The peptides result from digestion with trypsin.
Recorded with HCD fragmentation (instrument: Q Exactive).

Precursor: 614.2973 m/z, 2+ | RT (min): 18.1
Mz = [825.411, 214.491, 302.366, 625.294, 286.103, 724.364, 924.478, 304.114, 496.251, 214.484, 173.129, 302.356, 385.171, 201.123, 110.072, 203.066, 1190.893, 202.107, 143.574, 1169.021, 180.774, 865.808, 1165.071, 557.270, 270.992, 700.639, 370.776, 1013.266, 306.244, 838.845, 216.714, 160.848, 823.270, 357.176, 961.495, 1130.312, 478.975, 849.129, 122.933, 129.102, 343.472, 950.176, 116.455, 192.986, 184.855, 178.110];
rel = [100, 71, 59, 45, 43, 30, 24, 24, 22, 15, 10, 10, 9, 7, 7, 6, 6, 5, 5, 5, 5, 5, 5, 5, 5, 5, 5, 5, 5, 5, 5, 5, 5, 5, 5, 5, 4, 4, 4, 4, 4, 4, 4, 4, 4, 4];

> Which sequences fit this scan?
{"SDTVTVEYTGR": "99%"}

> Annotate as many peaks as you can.
y4	496.25
y5	625.29
y6	724.36
y7	825.41
y8	924.48
b2	203.07
b3	304.11
b3-H2O	286.10
b4-H2O	385.17
int(TV-CO)	173.13
int(TV)	201.12

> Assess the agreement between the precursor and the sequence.
The calculated m/z comes out at 614.2962, for an error of +1.8 ppm.